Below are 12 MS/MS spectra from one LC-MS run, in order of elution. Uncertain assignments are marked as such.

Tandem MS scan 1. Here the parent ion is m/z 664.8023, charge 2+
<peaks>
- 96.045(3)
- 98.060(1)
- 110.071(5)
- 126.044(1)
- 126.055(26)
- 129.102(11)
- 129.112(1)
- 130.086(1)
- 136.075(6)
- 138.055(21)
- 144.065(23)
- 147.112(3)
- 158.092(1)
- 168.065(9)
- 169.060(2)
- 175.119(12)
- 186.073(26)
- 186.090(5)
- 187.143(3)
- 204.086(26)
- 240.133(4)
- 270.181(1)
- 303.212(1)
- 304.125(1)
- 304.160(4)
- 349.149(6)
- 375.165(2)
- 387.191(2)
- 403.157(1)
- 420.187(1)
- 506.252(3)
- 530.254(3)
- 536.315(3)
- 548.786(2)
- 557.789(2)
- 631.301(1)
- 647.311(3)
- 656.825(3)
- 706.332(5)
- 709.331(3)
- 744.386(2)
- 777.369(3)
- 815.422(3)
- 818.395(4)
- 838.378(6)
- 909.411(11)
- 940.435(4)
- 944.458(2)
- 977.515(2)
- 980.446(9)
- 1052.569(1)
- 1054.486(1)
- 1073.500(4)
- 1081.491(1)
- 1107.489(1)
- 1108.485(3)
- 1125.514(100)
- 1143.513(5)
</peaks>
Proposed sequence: ANYAAETTER, carrying O-linked sugar of composition HexNAc1 (+203.079 Da) at an undetermined site
Match confidence: very likely, 90%
Close rivals: -
Peak identities: {"y1 +R": 175.119, "y2 +E": 304.160, "y4 +TT": 506.252, "y6 +AE": 706.332, "y7 +A": 777.369, "y8 +Y": 940.435, "y9 +N": 1054.486, "b2 +AN": 186.090, "b3 +Y": 349.149, "b4 +A": 420.187, "y3-H2O": 387.191, "b2-NH3": 169.060, "b4-NH3": 403.157, "a2": 158.092, "oxonium HexNAc fragment": 138.055, "oxonium HexNAc fragment": 144.065, "oxonium HexNAc-2H2O": 168.065, "oxonium HexNAc-H2O": 186.073, "oxonium HexNAc": 204.086, "Y0": 1125.514, "Imm-R": 129.112, "Imm-Y": 136.075}

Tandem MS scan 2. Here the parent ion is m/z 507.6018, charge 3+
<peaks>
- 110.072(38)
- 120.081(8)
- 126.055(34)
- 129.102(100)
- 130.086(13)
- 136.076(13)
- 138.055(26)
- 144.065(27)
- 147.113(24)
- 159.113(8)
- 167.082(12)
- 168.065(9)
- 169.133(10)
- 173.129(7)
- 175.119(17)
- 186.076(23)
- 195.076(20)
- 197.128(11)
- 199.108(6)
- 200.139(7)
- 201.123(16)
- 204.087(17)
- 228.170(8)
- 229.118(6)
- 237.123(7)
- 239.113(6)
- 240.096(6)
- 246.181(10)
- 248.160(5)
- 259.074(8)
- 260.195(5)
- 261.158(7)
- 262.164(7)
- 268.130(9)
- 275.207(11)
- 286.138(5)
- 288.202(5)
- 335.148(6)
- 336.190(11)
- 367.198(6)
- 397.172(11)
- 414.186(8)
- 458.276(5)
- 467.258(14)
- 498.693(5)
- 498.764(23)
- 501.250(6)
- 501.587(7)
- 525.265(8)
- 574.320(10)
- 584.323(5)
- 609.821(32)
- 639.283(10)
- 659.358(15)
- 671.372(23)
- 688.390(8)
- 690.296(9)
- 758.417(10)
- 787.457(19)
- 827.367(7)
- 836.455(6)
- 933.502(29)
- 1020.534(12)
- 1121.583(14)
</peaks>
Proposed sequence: VPTSPPESTFKK with O-linked sugar of composition HexNAc1 (+203.079 Da); the site is not settled
Match confidence: very likely, 90%
Close rivals: -
Peak identities: {"y1 +K": 147.113, "y2 +K": 275.207, "y4(2+) +TF": 262.164, "y7 +PES": 836.455, "y8 +P": 933.502, "y8(2+)": 467.258, "y9 +S": 1020.534, "y10 +T": 1121.583, "y11(2+) +P": 609.821, "b2 +VP": 197.128, "y1-H2O": 129.102, "y1-NH3": 130.086, "b4-H2O": 367.198, "a2": 169.133, "oxonium HexNAc fragment": 138.055, "oxonium HexNAc fragment": 144.065, "oxonium HexNAc-2H2O": 168.065, "oxonium HexNAc-H2O": 186.076, "oxonium HexNAc": 204.087, "Y0(2+)": 659.358, "internal PTS-H2O": 268.130, "internal PTS": 286.138, "Imm-F": 120.081}

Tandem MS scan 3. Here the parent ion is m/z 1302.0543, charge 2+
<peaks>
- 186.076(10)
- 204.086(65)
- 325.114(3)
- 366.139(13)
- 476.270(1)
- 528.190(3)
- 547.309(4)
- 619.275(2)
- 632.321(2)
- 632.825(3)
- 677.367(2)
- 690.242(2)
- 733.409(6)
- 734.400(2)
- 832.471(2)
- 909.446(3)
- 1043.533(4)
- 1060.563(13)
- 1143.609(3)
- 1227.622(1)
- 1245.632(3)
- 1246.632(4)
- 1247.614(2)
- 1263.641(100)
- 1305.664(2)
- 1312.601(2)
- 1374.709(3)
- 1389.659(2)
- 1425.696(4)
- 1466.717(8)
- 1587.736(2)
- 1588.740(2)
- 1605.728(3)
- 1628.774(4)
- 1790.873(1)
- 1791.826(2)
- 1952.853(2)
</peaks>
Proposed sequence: NN[+1540.5285]VSVAESLK isolated at M+2
Match confidence: very likely, 90%
Close rivals: -
Peak identities: {"y4": 476.270, "y5 +A": 547.309, "y7 +SV": 733.409, "y8 +V": 832.471, "oxonium HexNAc-H2O": 186.076, "oxonium HexNAc": 204.086, "oxonium HexHexNAc": 366.139, "oxonium Hex2HexNAc": 528.190, "Y1(2+)": 632.321, "Y0": 1060.563, "Y1": 1263.641, "Y2": 1466.717, "Y3": 1628.774, "Y5": 1952.853, "Y1(2+) iso1": 632.825}

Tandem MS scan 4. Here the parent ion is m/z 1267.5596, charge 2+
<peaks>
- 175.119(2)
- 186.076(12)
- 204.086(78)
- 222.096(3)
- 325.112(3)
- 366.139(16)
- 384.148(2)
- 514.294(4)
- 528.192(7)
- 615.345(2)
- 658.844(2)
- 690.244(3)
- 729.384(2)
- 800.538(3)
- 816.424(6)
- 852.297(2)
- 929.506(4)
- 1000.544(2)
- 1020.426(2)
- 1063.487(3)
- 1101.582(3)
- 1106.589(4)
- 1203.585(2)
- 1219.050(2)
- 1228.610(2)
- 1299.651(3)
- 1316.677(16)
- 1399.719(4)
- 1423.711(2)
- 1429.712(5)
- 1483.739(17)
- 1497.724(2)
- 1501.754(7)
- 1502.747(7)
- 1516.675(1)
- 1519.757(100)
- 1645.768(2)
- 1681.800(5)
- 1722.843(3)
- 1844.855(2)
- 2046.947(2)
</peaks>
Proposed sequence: N[+1216.4229]TTALSNTPIER isolated at M+1
Match confidence: very likely, 90%
Close rivals: -
Peak identities: {"y1 +R": 175.119, "y4 +PIE": 514.294, "y5 +T": 615.345, "y6 +N": 729.384, "y7 +S": 816.424, "y8 +L": 929.506, "y9 +A": 1000.544, "y10 +T": 1101.582, "oxonium HexNAc-H2O": 186.076, "oxonium HexNAc": 204.086, "oxonium HexHexNAc": 366.139, "oxonium Hex2HexNAc": 528.192, "Y0(2+)": 658.844, "Y0": 1316.677, "Y1": 1519.757, "Y2": 1722.843, "Y4": 2046.947}

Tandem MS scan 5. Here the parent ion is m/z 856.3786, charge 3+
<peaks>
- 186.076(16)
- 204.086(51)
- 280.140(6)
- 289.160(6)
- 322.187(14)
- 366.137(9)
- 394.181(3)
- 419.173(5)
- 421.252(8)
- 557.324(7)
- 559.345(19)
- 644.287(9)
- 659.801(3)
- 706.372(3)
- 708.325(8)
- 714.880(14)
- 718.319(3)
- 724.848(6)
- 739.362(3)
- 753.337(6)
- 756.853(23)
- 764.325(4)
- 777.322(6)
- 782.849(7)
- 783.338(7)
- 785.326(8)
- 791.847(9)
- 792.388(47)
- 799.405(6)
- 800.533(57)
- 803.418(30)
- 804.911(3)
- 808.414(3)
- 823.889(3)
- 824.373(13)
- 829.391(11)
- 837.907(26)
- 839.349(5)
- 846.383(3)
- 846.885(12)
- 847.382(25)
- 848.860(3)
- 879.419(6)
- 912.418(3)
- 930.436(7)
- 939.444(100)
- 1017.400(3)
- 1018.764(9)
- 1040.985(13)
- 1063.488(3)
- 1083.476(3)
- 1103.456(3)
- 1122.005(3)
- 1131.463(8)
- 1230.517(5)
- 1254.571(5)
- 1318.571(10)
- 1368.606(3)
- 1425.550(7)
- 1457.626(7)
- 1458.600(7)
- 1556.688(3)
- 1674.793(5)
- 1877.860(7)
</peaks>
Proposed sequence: AIHVGN[+892.3172]C[+57.0215]SFNTQAQK
Match confidence: very likely, 90%
Close rivals: -
Peak identities: {"y9": 1083.476, "y11 +GN": 1254.571, "b3 +AIH": 322.187, "b4 +V": 421.252, "oxonium HexNAc-H2O": 186.076, "oxonium HexNAc": 204.086, "oxonium HexHexNAc": 366.137, "Y0(2+)": 837.907, "Y1(2+)": 939.444, "Y2(2+)": 1040.985, "Y3(2+)": 1122.005, "Y0": 1674.793, "Y1": 1877.860}

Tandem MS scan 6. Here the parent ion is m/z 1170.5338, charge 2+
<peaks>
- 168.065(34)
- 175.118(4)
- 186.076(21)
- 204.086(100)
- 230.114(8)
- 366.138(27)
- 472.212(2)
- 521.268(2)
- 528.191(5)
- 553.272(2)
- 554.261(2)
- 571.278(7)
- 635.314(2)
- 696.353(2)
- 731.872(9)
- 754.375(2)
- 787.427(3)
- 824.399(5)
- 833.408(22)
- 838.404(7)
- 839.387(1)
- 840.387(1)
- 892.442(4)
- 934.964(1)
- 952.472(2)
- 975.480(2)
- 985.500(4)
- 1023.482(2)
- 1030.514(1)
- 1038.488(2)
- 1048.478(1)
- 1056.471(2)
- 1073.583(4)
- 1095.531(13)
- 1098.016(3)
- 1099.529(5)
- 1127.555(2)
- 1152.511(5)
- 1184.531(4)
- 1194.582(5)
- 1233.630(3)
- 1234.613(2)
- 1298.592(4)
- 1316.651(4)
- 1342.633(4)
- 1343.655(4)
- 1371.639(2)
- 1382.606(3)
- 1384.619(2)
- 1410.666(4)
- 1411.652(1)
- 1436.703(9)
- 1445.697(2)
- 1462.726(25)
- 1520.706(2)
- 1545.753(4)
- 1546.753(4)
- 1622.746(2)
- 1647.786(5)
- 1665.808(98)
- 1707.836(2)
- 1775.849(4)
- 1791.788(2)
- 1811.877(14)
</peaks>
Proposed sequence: TQGGQVGSIN[+876.3223]C[+57.0215]TIK isolated at M+1
Match confidence: very likely, 90%
Close rivals: -
Peak identities: {"y4": 521.268, "y5 +N": 635.314, "y8 +GSI": 892.442, "y12": 1233.630, "b2 +TQ": 230.114, "b5 +GGQ": 472.212, "b6 +V": 571.278, "b13": 1316.651, "y13-H2O": 1343.655, "b6-H2O": 553.272, "b6-NH3": 554.261, "b13-H2O": 1298.592, "oxonium HexNAc-2H2O": 168.065, "oxonium HexNAc-H2O": 186.076, "oxonium HexNAc": 204.086, "oxonium HexHexNAc": 366.138, "oxonium Hex2HexNAc": 528.191, "Y0(2+)": 731.872, "Y1(2+)": 833.408, "Y2(2+)": 934.964, "Y0": 1462.726, "Y1": 1665.808, "Y1+Fuc": 1811.877}

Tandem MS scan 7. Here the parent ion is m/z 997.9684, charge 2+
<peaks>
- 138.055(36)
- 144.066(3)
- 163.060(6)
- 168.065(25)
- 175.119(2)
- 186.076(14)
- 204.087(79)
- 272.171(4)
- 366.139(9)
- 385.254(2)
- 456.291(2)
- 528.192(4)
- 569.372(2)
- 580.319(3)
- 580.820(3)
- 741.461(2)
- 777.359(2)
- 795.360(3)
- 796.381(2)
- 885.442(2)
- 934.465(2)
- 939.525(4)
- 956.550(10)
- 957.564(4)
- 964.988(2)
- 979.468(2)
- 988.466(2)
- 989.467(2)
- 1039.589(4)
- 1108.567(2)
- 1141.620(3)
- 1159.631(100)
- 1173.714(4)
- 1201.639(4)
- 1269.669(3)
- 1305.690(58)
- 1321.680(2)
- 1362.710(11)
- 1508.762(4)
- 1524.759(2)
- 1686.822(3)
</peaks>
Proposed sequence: TN[+1038.3751]ATLALPR
Match confidence: very likely, 90%
Close rivals: -
Peak identities: {"y1 +R": 175.119, "y2 +P": 272.171, "y3 +L": 385.254, "y4 +A": 456.291, "y5 +L": 569.372, "y7 +AT": 741.461, "oxonium HexNAc fragment": 138.055, "oxonium HexNAc fragment": 144.066, "oxonium HexNAc-2H2O": 168.065, "oxonium HexNAc-H2O": 186.076, "oxonium HexNAc": 204.087, "oxonium HexHexNAc": 366.139, "oxonium Hex2HexNAc": 528.192, "Y1(2+)": 580.319, "Y0": 956.550, "Y1": 1159.631, "Y1+Fuc": 1305.690, "Y2": 1362.710, "Y2+Fuc": 1508.762, "Y3": 1524.759, "Y4": 1686.822, "Y1(2+) iso1": 580.820}

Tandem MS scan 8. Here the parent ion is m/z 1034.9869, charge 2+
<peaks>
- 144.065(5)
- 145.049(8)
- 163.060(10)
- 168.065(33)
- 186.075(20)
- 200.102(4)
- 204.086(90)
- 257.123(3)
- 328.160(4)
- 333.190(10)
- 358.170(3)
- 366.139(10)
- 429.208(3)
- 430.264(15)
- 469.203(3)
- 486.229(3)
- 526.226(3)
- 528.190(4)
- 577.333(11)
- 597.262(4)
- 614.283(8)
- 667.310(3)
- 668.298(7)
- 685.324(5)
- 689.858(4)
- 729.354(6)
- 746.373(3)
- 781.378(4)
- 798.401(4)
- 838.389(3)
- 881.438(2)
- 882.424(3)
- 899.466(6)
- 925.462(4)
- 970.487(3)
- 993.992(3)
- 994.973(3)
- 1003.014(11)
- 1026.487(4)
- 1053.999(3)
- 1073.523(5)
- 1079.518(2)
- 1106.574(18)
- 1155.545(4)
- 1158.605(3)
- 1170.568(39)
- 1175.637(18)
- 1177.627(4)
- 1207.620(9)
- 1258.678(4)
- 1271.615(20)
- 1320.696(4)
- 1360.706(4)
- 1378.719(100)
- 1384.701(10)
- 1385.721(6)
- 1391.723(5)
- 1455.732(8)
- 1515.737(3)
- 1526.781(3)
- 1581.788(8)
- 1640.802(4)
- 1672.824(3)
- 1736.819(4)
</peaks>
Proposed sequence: LAN[+892.3172]NSVFPVSK isolated at M+1
Match confidence: very likely, 90%
Close rivals: -
Peak identities: {"y4": 430.264, "y5 +F": 577.333, "b7": 746.373, "b7-NH3": 729.354, "b9-NH3": 925.462, "oxonium HexNAc fragment": 144.065, "oxonium HexNAc-2H2O": 168.065, "oxonium HexNAc-H2O": 186.075, "oxonium HexNAc": 204.086, "oxonium HexHexNAc": 366.139, "oxonium Hex2HexNAc": 528.190, "Y1(2+)": 689.858, "Y0": 1175.637, "Y1": 1378.719, "Y2": 1581.788}

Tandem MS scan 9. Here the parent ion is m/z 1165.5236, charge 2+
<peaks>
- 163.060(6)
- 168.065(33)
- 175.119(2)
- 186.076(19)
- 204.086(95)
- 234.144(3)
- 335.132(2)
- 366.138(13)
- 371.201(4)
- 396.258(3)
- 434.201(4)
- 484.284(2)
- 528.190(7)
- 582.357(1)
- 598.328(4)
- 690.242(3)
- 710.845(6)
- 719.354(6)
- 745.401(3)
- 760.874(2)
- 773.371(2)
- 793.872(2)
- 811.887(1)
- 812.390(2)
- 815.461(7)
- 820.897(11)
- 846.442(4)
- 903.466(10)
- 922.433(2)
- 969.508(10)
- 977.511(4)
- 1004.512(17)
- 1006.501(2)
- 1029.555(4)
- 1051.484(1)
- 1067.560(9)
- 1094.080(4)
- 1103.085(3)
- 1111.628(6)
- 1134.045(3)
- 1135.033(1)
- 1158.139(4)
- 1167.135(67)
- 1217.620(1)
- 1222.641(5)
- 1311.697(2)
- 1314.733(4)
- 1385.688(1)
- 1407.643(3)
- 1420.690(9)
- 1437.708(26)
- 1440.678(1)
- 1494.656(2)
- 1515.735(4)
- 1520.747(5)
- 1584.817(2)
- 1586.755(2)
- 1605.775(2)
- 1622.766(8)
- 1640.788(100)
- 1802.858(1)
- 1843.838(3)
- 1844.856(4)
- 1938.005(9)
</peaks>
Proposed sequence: GYN[+892.3172]VTGTFNIHSK
Match confidence: very likely, 90%
Close rivals: -
Peak identities: {"y2 +SK": 234.144, "y3 +H": 371.201, "y4 +I": 484.284, "y5 +N": 598.328, "y6 +F": 745.401, "y7 +T": 846.442, "y8 +G": 903.466, "y9 +T": 1004.512, "y11 +NV": 1217.620, "b3 +GYN": 335.132, "b4 +V": 434.201, "oxonium HexNAc-2H2O": 168.065, "oxonium HexNAc-H2O": 186.076, "oxonium HexNAc": 204.086, "oxonium HexHexNAc": 366.138, "oxonium Hex2HexNAc": 528.190, "Y0(2+)": 719.354, "Y1(2+)": 820.897, "Y2(2+)": 922.433, "Y0": 1437.708, "Y1": 1640.788, "Y2": 1843.838, "Y2 iso1": 1844.856}

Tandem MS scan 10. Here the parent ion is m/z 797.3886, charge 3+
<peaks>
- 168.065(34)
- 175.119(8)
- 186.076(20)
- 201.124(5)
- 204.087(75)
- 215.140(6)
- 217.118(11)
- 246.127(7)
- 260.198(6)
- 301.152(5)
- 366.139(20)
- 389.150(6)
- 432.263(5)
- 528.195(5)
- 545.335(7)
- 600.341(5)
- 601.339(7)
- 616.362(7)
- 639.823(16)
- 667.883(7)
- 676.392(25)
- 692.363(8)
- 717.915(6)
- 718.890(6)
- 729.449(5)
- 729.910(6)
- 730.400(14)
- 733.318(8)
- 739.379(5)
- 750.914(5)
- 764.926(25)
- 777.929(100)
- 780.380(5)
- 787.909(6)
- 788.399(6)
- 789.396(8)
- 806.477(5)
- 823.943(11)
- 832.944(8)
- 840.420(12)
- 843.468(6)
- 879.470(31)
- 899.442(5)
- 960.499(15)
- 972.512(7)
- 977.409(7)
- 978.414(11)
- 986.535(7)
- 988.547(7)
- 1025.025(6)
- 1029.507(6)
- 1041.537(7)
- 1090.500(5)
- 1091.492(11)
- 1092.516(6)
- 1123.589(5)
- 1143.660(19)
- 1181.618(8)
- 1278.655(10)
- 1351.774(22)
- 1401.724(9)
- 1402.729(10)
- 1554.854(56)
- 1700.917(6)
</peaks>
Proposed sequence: unidentified

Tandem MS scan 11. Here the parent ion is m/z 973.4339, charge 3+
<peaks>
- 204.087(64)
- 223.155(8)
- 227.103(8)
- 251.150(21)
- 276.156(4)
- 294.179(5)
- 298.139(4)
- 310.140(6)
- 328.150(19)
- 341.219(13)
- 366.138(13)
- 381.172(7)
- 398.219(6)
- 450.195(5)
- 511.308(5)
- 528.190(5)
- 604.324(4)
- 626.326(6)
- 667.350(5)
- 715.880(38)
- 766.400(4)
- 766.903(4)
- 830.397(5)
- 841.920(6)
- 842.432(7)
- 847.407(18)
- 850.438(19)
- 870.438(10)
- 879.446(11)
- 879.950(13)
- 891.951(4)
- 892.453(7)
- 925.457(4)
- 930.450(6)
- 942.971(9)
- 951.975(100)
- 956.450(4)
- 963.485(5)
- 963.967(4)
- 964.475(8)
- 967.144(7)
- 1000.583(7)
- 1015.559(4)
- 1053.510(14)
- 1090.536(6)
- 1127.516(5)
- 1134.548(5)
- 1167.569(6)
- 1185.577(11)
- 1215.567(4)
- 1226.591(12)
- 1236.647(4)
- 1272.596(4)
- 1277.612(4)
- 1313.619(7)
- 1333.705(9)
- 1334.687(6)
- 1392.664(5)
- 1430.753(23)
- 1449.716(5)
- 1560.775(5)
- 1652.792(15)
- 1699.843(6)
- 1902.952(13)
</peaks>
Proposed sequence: HLFIDVQN[+1216.4229]ETNLEK isolated at M+2
Match confidence: very likely, 90%
Close rivals: -
Peak identities: {"y2 +EK": 276.156, "y5 +TNL": 604.324, "y7 +NE": 847.407, "y12": 1449.716, "b2 +HL": 251.150, "b3 +F": 398.219, "b4 +I": 511.308, "b5 +D": 626.326, "y7-NH3": 830.397, "a2": 223.155, "oxonium HexNAc": 204.087, "oxonium HexHexNAc": 366.138, "oxonium Hex2HexNAc": 528.190, "Y0(2+)": 850.438, "Y1(2+)": 951.975, "Y2(2+)": 1053.510, "Y3(2+)": 1134.548, "Y4(2+)": 1215.567, "Y0": 1699.843, "Y1": 1902.952}

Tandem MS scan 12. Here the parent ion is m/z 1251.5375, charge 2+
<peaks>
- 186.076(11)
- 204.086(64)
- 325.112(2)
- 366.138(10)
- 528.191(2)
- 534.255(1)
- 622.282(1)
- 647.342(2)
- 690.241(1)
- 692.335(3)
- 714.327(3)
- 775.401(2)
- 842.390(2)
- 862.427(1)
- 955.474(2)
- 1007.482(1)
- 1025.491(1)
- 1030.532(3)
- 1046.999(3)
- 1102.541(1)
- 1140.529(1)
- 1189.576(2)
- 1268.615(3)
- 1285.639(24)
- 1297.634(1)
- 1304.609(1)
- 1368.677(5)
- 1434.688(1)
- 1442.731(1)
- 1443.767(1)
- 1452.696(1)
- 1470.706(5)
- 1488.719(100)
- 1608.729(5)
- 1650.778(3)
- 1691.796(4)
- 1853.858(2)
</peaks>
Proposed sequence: ALDSFLQSYN[+1216.4229]K
Match confidence: very likely, 90%
Close rivals: -
Peak identities: {"b5": 534.255, "b6 +L": 647.342, "b7 +Q": 775.401, "b8 +S": 862.427, "b9 +Y": 1025.491, "y5-NH3": 622.282, "b9-H2O": 1007.482, "oxonium HexNAc-H2O": 186.076, "oxonium HexNAc": 204.086, "oxonium HexHexNAc": 366.138, "oxonium Hex2HexNAc": 528.191, "Y0": 1285.639, "Y1": 1488.719, "Y2": 1691.796, "Y3": 1853.858}

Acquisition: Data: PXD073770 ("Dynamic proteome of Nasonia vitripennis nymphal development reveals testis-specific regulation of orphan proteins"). The material is from Nasonia vitripennis. The proteins underwent trypsin digestion. Instrument | Q Exactive HF.